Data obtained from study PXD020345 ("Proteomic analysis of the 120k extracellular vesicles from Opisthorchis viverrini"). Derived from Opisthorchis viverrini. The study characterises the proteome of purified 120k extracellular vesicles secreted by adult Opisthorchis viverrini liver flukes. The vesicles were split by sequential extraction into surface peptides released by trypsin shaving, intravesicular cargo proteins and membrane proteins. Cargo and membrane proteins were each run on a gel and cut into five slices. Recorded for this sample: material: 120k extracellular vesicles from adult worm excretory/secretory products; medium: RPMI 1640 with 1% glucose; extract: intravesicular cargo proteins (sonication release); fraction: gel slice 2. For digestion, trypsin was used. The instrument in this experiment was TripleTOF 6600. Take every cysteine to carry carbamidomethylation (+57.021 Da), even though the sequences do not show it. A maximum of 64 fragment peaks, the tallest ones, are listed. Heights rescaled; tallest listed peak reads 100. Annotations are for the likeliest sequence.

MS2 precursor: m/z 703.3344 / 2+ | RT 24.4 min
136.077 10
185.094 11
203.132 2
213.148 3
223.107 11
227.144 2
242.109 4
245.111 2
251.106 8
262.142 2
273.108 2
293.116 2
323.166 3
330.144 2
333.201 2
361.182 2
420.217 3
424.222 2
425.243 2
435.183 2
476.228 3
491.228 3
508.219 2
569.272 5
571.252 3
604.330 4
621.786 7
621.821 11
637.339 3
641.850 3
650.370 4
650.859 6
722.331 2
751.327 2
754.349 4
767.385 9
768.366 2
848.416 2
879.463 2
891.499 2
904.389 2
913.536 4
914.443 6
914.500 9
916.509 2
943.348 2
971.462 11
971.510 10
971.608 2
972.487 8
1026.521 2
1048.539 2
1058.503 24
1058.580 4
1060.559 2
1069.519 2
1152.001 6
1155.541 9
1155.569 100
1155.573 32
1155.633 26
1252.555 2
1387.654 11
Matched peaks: Y immonium at 136.077, int SP at 185.094, a2 at 223.107, int PSG at 242.109, y2-NH3 at 245.111, b2 at 251.106, y2 at 262.142, b3-H2O at 330.144, y4 at 420.217, int FYI at 424.222, b4 at 435.183, y5 at 491.228, y11-H2O 2+ at 569.272, y6 at 604.330, y12 2+ at 621.821, y7 at 767.385, y8 at 914.443, y9 at 971.462, y10 at 1058.503, y11 at 1155.569
Top hit: YSPSGFYIASADK
Posterior probability: 99%
PTMs: none
Elemental formula: C65H92N14O21
Monoisotopic mass: 1404.6561 Da
Explained intensity: 52%
Backbone bonds with an ion: 10 of 12
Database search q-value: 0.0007
Organism: Opisthorchis viverrini
Neutral mass: 1404.654 Da
Residues whose order the peaks leave open: S10-A11, D12-K13